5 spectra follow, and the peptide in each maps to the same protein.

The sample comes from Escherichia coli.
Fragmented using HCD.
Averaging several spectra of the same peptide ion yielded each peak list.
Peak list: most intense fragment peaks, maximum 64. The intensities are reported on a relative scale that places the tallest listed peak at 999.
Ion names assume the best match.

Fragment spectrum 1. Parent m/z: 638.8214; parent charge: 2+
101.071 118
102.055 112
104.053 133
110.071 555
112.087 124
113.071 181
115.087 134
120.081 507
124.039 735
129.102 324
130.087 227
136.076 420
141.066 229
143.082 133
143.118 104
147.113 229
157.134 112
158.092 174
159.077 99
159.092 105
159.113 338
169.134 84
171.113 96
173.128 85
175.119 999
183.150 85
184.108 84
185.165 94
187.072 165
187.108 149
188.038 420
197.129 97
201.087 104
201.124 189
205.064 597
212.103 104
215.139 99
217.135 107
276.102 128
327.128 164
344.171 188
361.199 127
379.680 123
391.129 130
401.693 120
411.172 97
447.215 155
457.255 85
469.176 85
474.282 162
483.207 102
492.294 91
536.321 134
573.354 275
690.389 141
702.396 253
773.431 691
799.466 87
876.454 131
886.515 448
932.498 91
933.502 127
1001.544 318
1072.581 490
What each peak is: 175.119 (y1 +R), 361.199 (y2 +W), 474.282 (y3 +L), 573.354 (y4 +V), 702.396 (y5 +E), 773.431 (y6 +A), 886.515 (y7 +I), 1001.544 (y8 +D), 1072.581 (y9 +A), 205.064 (b2 +GM[Oxidation]), 276.102 (b3 +A), 391.129 (b4 +D), 158.092 (y1-NH3), 344.171 (y2-NH3), 457.255 (y3-NH3), 141.066 (b2-CH4SO), 212.103 (b3-CH4SO), 327.128 (b4-CH4SO), 102.055 (imm E), 104.053 (imm M), 112.087 (imm R-NH3), 159.092 (imm W)
Possible peptides:
1. GM[Oxidation]ADIAEVLWR (prob. 99%)

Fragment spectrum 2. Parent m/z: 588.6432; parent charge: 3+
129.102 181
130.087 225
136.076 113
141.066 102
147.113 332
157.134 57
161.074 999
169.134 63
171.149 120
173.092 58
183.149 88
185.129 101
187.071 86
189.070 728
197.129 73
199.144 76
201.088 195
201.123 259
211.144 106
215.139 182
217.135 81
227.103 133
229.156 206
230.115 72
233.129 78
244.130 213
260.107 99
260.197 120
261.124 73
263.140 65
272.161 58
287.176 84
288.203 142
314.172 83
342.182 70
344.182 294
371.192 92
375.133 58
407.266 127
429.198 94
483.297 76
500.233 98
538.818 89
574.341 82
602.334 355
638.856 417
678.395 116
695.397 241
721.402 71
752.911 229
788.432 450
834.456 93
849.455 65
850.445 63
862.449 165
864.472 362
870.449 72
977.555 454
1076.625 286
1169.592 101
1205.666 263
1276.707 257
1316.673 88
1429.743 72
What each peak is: 147.113 (y1 +K), 260.197 (y2 +L), 407.266 (y3 +F), 678.395 (y5 +RD), 864.472 (y6 +W), 977.555 (y7 +L), 1076.625 (y8 +V), 538.818 (y8^2), 1205.666 (y9 +E), 1276.707 (y10 +A), 638.856 (y10^2), 695.397 (y11^2 +I), 752.911 (y12^2 +D), 788.432 (y13^2 +A), 189.070 (b2 +GM), 260.107 (b3 +A), 375.133 (b4 +D), 129.102 (y1-H2O), 130.087 (y1-NH3), 161.074 (a2), 157.134 (int(IA-CO)), 173.092 (int(AE-CO)), 185.129 (int(IA)), 187.071 (int(AD)), 201.088 (int(AE)), 314.172 (int(IAE)), 371.192 (int(ADIA)), 429.198 (int(DIAE))
Possible peptides:
1. GMADIAEVLWRDFLK (prob. 99%)

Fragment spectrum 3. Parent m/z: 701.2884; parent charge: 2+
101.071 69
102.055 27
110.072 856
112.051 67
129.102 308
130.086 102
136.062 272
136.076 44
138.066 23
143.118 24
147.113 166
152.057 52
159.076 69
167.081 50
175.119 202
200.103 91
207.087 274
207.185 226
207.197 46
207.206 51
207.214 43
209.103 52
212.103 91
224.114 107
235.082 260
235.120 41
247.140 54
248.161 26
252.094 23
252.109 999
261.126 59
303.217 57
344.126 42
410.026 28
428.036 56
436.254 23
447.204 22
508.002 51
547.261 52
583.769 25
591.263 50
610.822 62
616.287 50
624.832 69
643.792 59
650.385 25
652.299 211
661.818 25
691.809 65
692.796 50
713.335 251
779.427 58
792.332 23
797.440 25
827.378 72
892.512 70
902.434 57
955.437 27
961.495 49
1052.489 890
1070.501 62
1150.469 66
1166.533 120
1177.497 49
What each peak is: 175.119 (y1 +R), 547.261 (y4 +WAD), 1150.469 (y9), 252.109 (b2 +HN), 591.263 (b5 +PQN), 616.287 (y5-H3PO4), 713.335 (y6-H3PO4), 827.378 (y7-H3PO4), 955.437 (y8-H3PO4), 1052.489 (y9-H3PO4), 1166.533 (y10-H3PO4), 583.769 (y10-H3PO4^2), 235.082 (b2-NH3), 224.114 (a2), 652.299 (parent-H3PO4^2), 212.103 (int(NP)), 101.071 (imm Q), 110.072 (imm H)
Possible peptides:
1. HNPQNPS[Phospho]WADR (prob. 99%)

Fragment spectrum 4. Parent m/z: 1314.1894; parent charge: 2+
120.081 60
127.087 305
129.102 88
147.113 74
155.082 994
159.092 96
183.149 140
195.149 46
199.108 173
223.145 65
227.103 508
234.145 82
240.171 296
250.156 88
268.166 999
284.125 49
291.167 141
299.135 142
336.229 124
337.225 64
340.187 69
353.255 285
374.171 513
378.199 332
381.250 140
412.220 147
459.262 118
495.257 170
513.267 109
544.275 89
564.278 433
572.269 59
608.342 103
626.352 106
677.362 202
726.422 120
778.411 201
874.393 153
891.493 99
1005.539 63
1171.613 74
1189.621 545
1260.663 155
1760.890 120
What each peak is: 147.113 (y1 +K), 234.145 (y2 +S), 291.167 (y3 +G), 378.199 (y4 +S), 564.278 (y5 +W), 677.362 (y6 +L), 778.411 (y7 +T), 891.493 (y8 +L), 1005.539 (y9 +N), 1189.621 (y11 +PS), 1260.663 (y12 +A), 1760.890 (y18), 155.082 (b2 +GP), 268.166 (b3 +L), 381.250 (b4 +L), 129.102 (y1-H2O), 1171.613 (y11-H2O), 250.156 (b3-H2O), 127.087 (a2), 240.171 (a3), 353.255 (a4), 199.108 (int(PE-CO)), 227.103 (int(PE)), 299.135 (int(PSN)), 340.187 (int(LPE)), 374.171 (int(PEF)), 412.220 (int(PSNL)), 513.267 (int(PSNLT)), 544.275 (int(PEFLG)), 626.352 (int(PSNLTL)), 120.081 (imm F), 159.092 (imm W)
Possible peptides:
1. GPLLPEFLGGSADLAPSNLTLWSGSK (prob. 99%)

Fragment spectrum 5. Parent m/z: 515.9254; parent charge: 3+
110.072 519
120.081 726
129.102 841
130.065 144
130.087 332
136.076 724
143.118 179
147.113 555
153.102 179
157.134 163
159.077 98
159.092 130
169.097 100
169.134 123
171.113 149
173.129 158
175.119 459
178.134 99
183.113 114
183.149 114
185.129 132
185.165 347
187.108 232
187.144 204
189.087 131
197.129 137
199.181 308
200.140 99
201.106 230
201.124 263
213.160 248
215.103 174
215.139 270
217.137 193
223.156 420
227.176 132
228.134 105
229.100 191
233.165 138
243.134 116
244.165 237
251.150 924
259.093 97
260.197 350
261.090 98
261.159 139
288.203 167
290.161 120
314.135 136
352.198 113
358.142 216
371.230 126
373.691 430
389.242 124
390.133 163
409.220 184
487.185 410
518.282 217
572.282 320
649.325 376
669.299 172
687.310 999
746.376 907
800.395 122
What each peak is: 147.113 (y1 +K), 260.197 (y2 +L), 389.242 (y3 +E), 518.282 (y4 +E), 649.325 (y5 +M), 746.376 (y6 +P), 373.691 (y6^2), 251.150 (b2 +HL), 352.198 (b3 +T), 409.220 (b4 +G), 572.282 (b5 +Y), 687.310 (b6 +D), 800.395 (b7 +L), 129.102 (y1-H2O), 130.087 (y1-NH3), 371.230 (y3-H2O), 669.299 (b6-H2O), 223.156 (a2), 159.077 (int(TG)), 187.144 (int(LT-CO)), 197.129 (int(LT-H2O)), 201.106 (int(PM-CO)), 215.139 (int(LT)), 229.100 (int(PM)), 243.134 (int(EL)), 259.093 (int(EE)), 261.090 (int(ME)), 358.142 (int(PME)), 390.133 (int(MEE)), 487.185 (int(PMEE)), 110.072 (imm H), 136.076 (imm Y)
Possible peptides:
1. HLTGYDLPMEELK (prob. 99%)

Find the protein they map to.
Transketolase 1 (tktA, P27302).

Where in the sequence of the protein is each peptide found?
GMADIAEVLWR (32-42), GMADIAEVLWRDFLK (32-46), HNPQNPSWADR (47-57), HLTGYDLPMEELK (76-88), GPLLPEFLGGSADLAPSNLTLWSGSK (369-394).

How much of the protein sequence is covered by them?
Coverage = 65/663 residues = 10%.